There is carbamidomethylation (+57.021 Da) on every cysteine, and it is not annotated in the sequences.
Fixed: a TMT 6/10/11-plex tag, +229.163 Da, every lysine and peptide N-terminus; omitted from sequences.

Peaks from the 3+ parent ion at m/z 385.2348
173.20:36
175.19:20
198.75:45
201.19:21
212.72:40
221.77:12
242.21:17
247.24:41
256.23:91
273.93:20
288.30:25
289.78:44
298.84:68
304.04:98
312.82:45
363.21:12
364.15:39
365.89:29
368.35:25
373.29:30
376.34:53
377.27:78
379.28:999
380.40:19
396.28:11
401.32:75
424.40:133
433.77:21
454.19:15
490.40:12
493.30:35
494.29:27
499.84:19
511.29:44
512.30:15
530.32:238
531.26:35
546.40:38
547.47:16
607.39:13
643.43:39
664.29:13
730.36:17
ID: GHSLELLR
P(correct): 0.99
Mods: only the fixed ones | Precursor mass error: +0.7 ppm | From protein: Pre-mRNA-splicing factor RSE1 (PAPYR_6125, A0ABQ8UH97) | Protein positions: 38-45 | Organism: Paratrimastix pyriformis
Marked peaks:
precursor-H2O^3 379.28
y4 530.32
b2 424.40
b4-H2O^2 304.04
b3^2 256.23
b5^2 377.27
y3 401.32
b4^2 312.82
b3 511.29
b2^2 212.72
y5 643.43
y4+i 531.26
b3-H2O 493.30
y6^2 365.89
y2 288.30
y3^2 201.19
b6^2 433.77
y1 175.19
b3+i 512.30

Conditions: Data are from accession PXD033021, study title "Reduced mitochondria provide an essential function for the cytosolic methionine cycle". Biological source: Paratrimastix pyriformis. Sample conditions: material: cells; tmt channels: differential centrifugation subcellular fractions (LOPIT). Proteins were cut into peptides with trypsin. Note that the data were acquired on Orbitrap Fusion with CID fragmentation. Fragments were measured at unit resolution, so match them within 0.5 m/z.